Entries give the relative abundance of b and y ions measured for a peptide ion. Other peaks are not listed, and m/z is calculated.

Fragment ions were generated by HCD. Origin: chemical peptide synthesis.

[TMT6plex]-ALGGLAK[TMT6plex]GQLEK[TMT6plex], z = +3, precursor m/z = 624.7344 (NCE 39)
```
pic 376.276 / 100 y1
pic 301.207 / 97 b1
pic 729.956 / 58 y10^2+
pic 803.482 / 57 y5
pic 414.291 / 53 b2
pic 786.498 / 44 y11^2+
pic 627.900 / 40 b9^2+
pic 535.360 / 39 b7^2+
pic 505.318 / 37 y2
pic 748.964 / 36 b11^2+
pic 618.402 / 33 y3
pic 641.418 / 33 b5
pic 528.334 / 29 b4
pic 580.874 / 24 y6^2+
pic 712.456 / 23 b6
pic 616.392 / 22 y7^2+
pic 471.313 / 18 b3
pic 684.442 / 17 b10^2+
pic 701.445 / 15 y9^2+
pic 563.871 / 14 b8^2+
pic 746.461 / 11 y4
pic 672.934 / 8 y8^2+
```

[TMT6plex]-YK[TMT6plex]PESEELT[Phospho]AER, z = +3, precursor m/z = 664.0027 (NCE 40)
```
pic 175.119 / 100 y1
pic 661.356 / 74 b7^2+
pic 596.834 / 49 b6^2+
pic 375.749 / 44 b2^2+
pic 488.797 / 37 b4^2+
pic 393.234 / 30 b1
pic 375.199 / 21 y3
pic 717.898 / 19 b8^2+
pic 532.313 / 11 b5^2+
pic 304.162 / 8 y2
pic 424.276 / 3 b3^2+
pic 1192.661 / 3 b6
pic 1321.704 / 3 b7
```

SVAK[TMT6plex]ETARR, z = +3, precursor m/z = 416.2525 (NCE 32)
```
pic 530.825 / 100 y7^2+
pic 175.119 / 98 y1
pic 187.108 / 98 b2
pic 252.156 / 69 y4^2+
pic 536.819 / 40 b8^2+
pic 495.306 / 33 y6^2+
pic 503.305 / 27 y4
pic 744.445 / 22 b5
pic 632.347 / 20 y5
pic 316.677 / 11 y5^2+
```